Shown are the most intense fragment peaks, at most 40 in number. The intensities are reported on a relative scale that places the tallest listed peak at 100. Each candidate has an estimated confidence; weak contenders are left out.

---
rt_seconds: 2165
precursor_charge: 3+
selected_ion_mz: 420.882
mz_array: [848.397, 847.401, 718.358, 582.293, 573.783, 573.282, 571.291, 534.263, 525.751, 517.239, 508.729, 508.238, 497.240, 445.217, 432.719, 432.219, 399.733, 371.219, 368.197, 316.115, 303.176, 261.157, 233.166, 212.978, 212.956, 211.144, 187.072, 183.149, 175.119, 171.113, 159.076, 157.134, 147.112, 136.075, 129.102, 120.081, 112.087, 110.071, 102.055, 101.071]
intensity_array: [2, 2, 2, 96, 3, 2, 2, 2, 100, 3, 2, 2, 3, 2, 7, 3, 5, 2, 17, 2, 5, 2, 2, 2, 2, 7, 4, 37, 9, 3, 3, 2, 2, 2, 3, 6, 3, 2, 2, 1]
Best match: PLGEEFREGAR
Certainty: very high
Formula: C54H85N17O18; Matched intensity: 89%; Backbone bonds with an ion: 8 of 10; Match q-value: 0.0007; Source protein: Apolipoprotein A-I (APOA1, P15497); Residues: 144-154; Protein's organism: Bos taurus; Precursor neutral mass: 1259.624 Da
Labelled peaks:
102.06: immonium E
112.09: immonium R-NH3
120.08: immonium F
159.08: internal-GE-CO
171.11: internal-LG
175.12: y1
183.15: a2
187.07: internal-GE
211.14: b2
303.18: y3
316.12: internal-GEE
368.20: y6 2+
432.22: y4
432.72: y7 2+
497.24: y8 2+
517.24: y9-NH3 2+
525.75: y9 2+
571.29: y5-NH3
573.28: y10-H2O 2+
573.78: y10-NH3 2+
582.29: y10 2+
718.36: y6-NH3
847.40: y7-NH3

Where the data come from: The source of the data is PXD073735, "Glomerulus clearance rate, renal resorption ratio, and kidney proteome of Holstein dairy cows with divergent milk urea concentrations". Biological source: Bos taurus. Sample details: strain: German Holstein; material: kidney cortex and medulla; medium: total mixed ration, 15% crude protein. Protease used: trypsin. Which instrument? Q Exactive HF.